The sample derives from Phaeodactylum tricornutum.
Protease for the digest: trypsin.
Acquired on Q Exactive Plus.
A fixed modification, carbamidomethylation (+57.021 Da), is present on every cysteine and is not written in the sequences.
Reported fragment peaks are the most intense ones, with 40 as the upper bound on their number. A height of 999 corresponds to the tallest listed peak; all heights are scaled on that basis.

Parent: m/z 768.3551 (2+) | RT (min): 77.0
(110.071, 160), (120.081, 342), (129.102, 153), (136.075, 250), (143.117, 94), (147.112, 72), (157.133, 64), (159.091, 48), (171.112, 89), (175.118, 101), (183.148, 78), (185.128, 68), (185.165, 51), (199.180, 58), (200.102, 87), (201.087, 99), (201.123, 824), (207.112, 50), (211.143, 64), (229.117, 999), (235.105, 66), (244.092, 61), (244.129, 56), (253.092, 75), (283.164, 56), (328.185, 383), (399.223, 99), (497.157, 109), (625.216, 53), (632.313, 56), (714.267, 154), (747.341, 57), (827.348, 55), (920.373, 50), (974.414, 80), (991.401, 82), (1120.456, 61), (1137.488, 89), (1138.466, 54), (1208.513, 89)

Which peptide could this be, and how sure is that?
DLVAYFLHDEDQA (confident, 99%)

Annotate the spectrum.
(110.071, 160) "H immonium", (120.081, 342) "F immonium", (129.102, 153) "?", (136.075, 250) "Y immonium", (143.117, 94) "int VA-CO", (147.112, 72) "?", (157.133, 64) "?", (159.091, 48) "?", (171.112, 89) "int VA", (175.118, 101) "?", (183.148, 78) "?", (185.128, 68) "?", (185.165, 51) "?", (199.180, 58) "?", (200.102, 87) "y2-H2O+", (201.087, 99) "y2-NH3+", (201.123, 824) "a2+", (207.112, 50) "int AY-CO", (211.143, 64) "?", (229.117, 999) "b2+", (235.105, 66) "int AY", (244.092, 61) "int DQ", (244.129, 56) "?", (253.092, 75) "int HD", (283.164, 56) "?", (328.185, 383) "b3+", (399.223, 99) "b4+", (497.157, 109) "int HDED", (625.216, 53) "?", (632.313, 56) "?", (714.267, 154) "y6+", (747.341, 57) "?", (827.348, 55) "y7+", (920.373, 50) "?", (974.414, 80) "y8+", (991.401, 82) "?", (1120.456, 61) "y9-NH3+", (1137.488, 89) "y9+", (1138.466, 54) "?", (1208.513, 89) "y10+"

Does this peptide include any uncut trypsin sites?
Count: 0.

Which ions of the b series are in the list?
b2, b3 and b4.